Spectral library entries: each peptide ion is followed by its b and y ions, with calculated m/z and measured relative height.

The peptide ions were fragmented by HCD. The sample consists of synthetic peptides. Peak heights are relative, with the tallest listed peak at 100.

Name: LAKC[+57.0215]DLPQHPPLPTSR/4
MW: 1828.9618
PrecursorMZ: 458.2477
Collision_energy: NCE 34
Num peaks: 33
175.119 17 y1
185.128 9 b2
230.629 25 y4²⁺
262.151 8 y2
294.644 13 b5²⁺
313.223 2 b3
335.698 5 y6²⁺
351.186 3 b6²⁺
377.209 2 y10³⁺
384.224 42 y7²⁺
387.534 1 b10³⁺
452.754 17 y8²⁺
460.251 100 y4
463.742 1 b8²⁺
473.254 6 b4
532.271 23 b9²⁺
549.287 3 y14³⁺
565.309 18 y10²⁺
572.966 2 y15³⁺
580.798 10 b10²⁺
588.281 41 b5
621.851 3 y11²⁺
629.324 4 b11²⁺
670.388 30 y6
685.866 3 b12²⁺
701.365 11 b6
759.380 5 y13²⁺
767.441 85 y7
798.418 1 b7
904.500 8 y8
926.476 6 b8
1063.535 3 b9
1129.611 1 y10

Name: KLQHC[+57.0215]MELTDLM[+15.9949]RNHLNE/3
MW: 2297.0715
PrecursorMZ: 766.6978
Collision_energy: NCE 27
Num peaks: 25
148.060 36 y1
242.186 24 b2
262.103 100 y2
370.245 26 b3
375.187 32 y3
464.212 36 b7²⁺
465.217 11 y7²⁺
507.304 37 b4
512.246 27 y4
520.754 18 b8²⁺
521.759 54 y8²⁺
626.289 12 y5
628.792 37 b10²⁺
629.796 27 y10²⁺
685.334 14 b11²⁺
686.338 22 y11²⁺
893.923 21 b14²⁺
896.395 16 y14²⁺
927.418 16 b7
929.426 18 y7
962.453 55 b15²⁺
964.924 23 y15²⁺
1018.995 20 b16²⁺
1157.537 17 y9
1258.584 16 y10

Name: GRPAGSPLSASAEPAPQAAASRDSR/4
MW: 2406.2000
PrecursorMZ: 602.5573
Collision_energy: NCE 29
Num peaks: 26
175.119 7 y1
262.151 21 y2
312.167 12 b7²⁺
353.516 4 y10³⁺
368.709 6 b8²⁺
409.546 8 y12³⁺
412.225 10 b9²⁺
439.241 3 b5
447.743 5 b10²⁺
491.259 5 b11²⁺
526.273 9 b6
526.778 3 b12²⁺
529.771 11 y10²⁺
565.289 5 y11²⁺
591.299 10 b13²⁺
613.815 100 y12²⁺
678.337 25 y13²⁺
713.855 19 y14²⁺
736.410 12 b8
757.371 31 y15²⁺
792.890 9 y16²⁺
823.442 6 b9
833.422 3 y8
836.406 14 y17²⁺
894.479 4 b10
1181.591 2 b13

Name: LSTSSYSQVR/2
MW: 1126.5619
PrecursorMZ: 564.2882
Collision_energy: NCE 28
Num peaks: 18
175.119 19 y1
201.123 48 b2
274.187 14 y2
302.171 3 b3
370.190 3 y6²⁺
389.203 4 b4
402.246 14 y3
413.706 7 y7²⁺
464.230 21 y8²⁺
476.235 4 b5
489.278 60 y4
507.746 10 y9²⁺
652.341 70 y5
726.330 2 b7
739.373 87 y6
826.405 96 y7
927.453 100 y8
1014.485 64 y9

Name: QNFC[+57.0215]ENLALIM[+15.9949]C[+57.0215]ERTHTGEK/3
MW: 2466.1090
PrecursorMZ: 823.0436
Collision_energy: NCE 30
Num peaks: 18
147.113 24 y1
243.109 71 b2
333.177 17 y3
390.177 39 b3
434.225 22 y4
632.774 31 y10²⁺
672.331 14 y6
689.316 41 y11²⁺
745.858 60 y12²⁺
781.377 87 y13²⁺
837.919 45 y14²⁺
894.940 76 y15²⁺
959.461 77 y16²⁺
977.415 16 b8
1039.477 100 y17²⁺
1113.011 80 y18²⁺
1170.032 27 y19²⁺
1264.541 15 y10

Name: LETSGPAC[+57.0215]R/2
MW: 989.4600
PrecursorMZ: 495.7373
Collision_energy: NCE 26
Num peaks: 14
175.119 3 y1
243.134 67 b2
280.634 3 y5²⁺
324.150 4 y6²⁺
335.150 3 y2
344.182 10 b3
374.674 15 y7²⁺
439.195 3 y8²⁺
488.235 2 b5
503.239 22 y4
560.261 28 y5
647.293 33 y6
748.341 100 y7
877.383 11 y8

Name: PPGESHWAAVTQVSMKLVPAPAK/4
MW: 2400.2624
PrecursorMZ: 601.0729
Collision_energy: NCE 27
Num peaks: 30
147.113 41 y1
218.150 8 y2
242.150 25 y5²⁺
303.138 19 b6²⁺
315.203 32 y3
396.177 42 b7²⁺
431.696 61 b8²⁺
467.214 39 b9²⁺
483.293 47 y5
516.749 16 b10²⁺
521.310 13 y10²⁺
569.615 8 b16³⁺
582.361 13 y6
599.675 10 y17³⁺
605.268 70 b6
607.310 10 b17³⁺
631.302 21 b12²⁺
672.684 15 b19³⁺
674.372 13 y19³⁺
685.397 22 y13²⁺
695.445 19 y7
724.352 9 b14²⁺
734.931 30 y14²⁺
736.393 19 y21³⁺
752.393 18 b22³⁺
768.744 100 y22³⁺
770.450 64 y15²⁺
805.969 72 y16²⁺
899.008 13 y17²⁺
910.462 15 b17²⁺

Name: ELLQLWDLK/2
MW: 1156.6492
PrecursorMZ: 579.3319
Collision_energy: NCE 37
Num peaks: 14
147.113 40 y1
243.134 57 b2
260.197 100 y2
281.155 1 y4²⁺
337.697 1 y5²⁺
356.218 5 b3
375.224 59 y3
484.277 3 b4
561.303 64 y4
597.361 1 b5
674.387 62 y5
802.446 24 y6
915.530 27 y7
1028.614 1 y8

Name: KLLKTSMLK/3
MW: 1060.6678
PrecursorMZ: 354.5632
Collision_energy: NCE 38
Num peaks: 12
147.113 100 y1
242.186 39 b2
260.197 70 y2
354.210 7 y6²⁺
355.270 11 b3
391.237 26 y3
401.746 2 b7²⁺
467.294 5 y8²⁺
478.269 40 y4
579.317 40 y5
707.412 20 y6
820.496 6 y7

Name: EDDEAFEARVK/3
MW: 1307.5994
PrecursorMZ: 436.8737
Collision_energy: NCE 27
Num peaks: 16
147.113 9 y1
237.163 12 y4²⁺
245.077 36 b2
246.181 3 y2
301.685 23 y5²⁺
360.104 5 b3
375.219 83 y6²⁺
402.282 6 y3
410.737 100 y7²⁺
473.319 42 y4
475.259 27 y8²⁺
532.772 53 y9²⁺
590.286 23 y10²⁺
602.362 64 y5
749.430 28 y6
820.468 12 y7

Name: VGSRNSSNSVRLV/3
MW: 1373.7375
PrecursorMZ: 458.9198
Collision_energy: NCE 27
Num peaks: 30
118.086 1 y1
157.097 4 b2
231.170 1 y2
243.674 1 y4²⁺
257.640 1 b5²⁺
287.190 1 y5²⁺
301.156 1 b6²⁺
344.211 1 y6²⁺
344.672 1 b7²⁺
387.271 6 y3
400.230 1 b4
401.694 2 b8²⁺
445.210 1 b9²⁺
486.340 8 y4
494.744 1 b10²⁺
514.273 1 b5
566.315 1 y10²⁺
572.794 2 b11²⁺
573.372 17 y5
601.305 6 b6
609.831 20 y11²⁺
629.337 11 b12²⁺
638.342 100 y12²⁺
687.415 13 y6
688.337 3 b7
774.447 1 y7
802.380 2 b8
861.479 1 y8
889.412 1 b9
975.522 1 y9

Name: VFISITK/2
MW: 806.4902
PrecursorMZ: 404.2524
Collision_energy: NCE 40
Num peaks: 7
147.113 31 y1
247.144 12 b2
248.160 100 y2
361.245 16 y3
448.277 41 y4
561.361 18 y5
708.429 6 y6